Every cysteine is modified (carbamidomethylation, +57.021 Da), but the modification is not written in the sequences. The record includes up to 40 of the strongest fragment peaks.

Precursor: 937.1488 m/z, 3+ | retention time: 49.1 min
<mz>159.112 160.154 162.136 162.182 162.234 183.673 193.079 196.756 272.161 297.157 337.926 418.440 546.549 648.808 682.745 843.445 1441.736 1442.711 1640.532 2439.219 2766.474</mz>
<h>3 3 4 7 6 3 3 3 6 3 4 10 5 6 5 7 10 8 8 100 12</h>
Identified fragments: 272.16 (b3), 843.45 (y8), 1441.74 (y16), 2439.22 (y29)
Potential peptides:
1) LASVPSGGAVAASSAAAPSAGGSAAAPAAEEKK (low)

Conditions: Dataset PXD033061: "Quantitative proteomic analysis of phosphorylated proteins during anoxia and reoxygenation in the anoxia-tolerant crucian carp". Source organism: Carassius carassius. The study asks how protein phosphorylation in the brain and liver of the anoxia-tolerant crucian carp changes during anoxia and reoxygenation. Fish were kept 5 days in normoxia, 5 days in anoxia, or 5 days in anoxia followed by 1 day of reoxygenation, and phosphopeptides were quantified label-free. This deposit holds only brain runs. Recorded for this sample: material: brain; extract: phosphopeptides (TiO2 enrichment). Digestion: trypsin. The spectra were recorded on Q Exactive.